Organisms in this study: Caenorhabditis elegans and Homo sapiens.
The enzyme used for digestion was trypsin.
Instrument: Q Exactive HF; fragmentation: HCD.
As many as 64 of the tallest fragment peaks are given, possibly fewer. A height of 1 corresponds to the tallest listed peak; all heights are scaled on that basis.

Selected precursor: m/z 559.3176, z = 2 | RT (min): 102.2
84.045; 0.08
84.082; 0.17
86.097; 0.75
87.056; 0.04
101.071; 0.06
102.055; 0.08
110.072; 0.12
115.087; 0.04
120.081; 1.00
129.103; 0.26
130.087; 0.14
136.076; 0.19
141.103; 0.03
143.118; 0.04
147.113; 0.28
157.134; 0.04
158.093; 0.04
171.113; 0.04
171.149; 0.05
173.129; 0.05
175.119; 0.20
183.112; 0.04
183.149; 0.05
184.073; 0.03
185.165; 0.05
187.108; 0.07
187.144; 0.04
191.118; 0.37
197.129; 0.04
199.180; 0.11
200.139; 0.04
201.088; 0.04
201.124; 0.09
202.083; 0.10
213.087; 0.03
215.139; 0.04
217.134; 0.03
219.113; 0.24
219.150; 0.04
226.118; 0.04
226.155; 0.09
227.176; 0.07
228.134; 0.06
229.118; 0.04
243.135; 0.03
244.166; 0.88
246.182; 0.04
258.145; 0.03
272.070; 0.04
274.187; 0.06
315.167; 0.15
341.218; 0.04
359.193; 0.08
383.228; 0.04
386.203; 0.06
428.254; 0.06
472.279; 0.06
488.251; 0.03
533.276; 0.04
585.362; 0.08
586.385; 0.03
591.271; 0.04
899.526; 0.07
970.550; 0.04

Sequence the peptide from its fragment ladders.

In neutral form, the 2+ precursor at m/z 559.3176 has a mass of 1116.621 Da.

In the y series, reading runs from the C-terminus and begins at water plus a proton (19.018):
y1 147.113: +128.095 = K
y2 244.166: +97.053 = P
y3 359.193: +115.027 = D
y4 472.279: +113.086 = L/I
y5 585.362: +113.083 = L/I
y? 899.526: +314.164 = a gap, perhaps K + W
y? 970.550: +71.024 = A
The gap from the last y ion to the whole peptide (MH+) is 147.08, which corresponds to F

From the N-terminus, the b series, with one proton (1.007) as its origin:
b2 219.113: +218.106 = a gap, perhaps A + F
b? 533.276: +314.163 = a gap, perhaps K + W

What the steps support is FA{314.163}LLDPK; they leave the rest open. I and L are not distinguished.

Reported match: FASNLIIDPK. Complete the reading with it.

- SNL: calculated 314.159, observed 314.163
Peptide mass: 1116.618 Da (calculated).

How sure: almost certain
Assignments: 147.113 is y1, 244.166 is y2, 359.193 is y3, 472.279 is y4, 585.362 is y5, 899.526 is y8, 970.550 is y9, 219.113 is b2, 533.276 is b5, 129.103 is y1-H2O, 130.087 is y1-NH3, 226.155 is y2-H2O, 341.218 is y6-NH3²⁺, 191.118 is a2, 184.073 is internal-SN-H2O, 199.180 is internal-LI-CO, 200.139 is internal-NL-CO, 201.124 is internal-ID-CO, 202.083 is internal-SN, 213.087 is internal-DP, 227.176 is internal-LI, 228.134 is internal-NL, 229.118 is internal-ID, 315.167 is internal-SNL, 386.203 is internal-ASNL, 428.254 is internal-SNLI, 84.082 is imm. K-NH3, 86.097 is imm. L/I, 87.056 is imm. N, 120.081 is imm. F